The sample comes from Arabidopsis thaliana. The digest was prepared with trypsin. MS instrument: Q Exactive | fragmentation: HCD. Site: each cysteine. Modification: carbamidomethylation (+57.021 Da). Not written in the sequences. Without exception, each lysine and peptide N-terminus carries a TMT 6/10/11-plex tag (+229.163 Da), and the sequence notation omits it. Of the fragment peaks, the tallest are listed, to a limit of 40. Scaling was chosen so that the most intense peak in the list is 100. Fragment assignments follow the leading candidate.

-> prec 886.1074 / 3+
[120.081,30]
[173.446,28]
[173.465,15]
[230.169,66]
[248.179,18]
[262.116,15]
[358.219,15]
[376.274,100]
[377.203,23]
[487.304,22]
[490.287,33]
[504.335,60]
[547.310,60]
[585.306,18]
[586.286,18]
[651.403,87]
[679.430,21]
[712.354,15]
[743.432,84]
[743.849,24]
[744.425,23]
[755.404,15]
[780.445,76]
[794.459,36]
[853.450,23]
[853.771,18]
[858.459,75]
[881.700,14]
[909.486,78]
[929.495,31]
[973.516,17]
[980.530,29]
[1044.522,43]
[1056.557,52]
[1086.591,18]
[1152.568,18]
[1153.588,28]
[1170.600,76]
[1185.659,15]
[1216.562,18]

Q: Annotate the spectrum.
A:
- imm F, 120.081
- tag ion, 230.169
- internal NF, 262.116
- y1, 376.274
- b1, 377.203
- y2-NH3, 487.304
- b2, 490.287
- y2, 504.335
- b3, 547.310
- y3, 651.403
- b5-CH4SO, 679.430
- y10-NH3^2, 712.354
- b5, 743.432
- y4, 780.445
- b6-CH4SO, 794.459
- b6, 858.459
- y5, 909.486
- b7, 929.495
- b8-CH4SO, 980.530
- b8, 1044.522
- y6, 1056.557
- b10-CH4SO, 1152.568
- y7, 1170.600
- b10, 1216.562

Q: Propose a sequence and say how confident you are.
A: M[Oxidation]IGPVDADGDGNVNFEEFQK, firm, 99%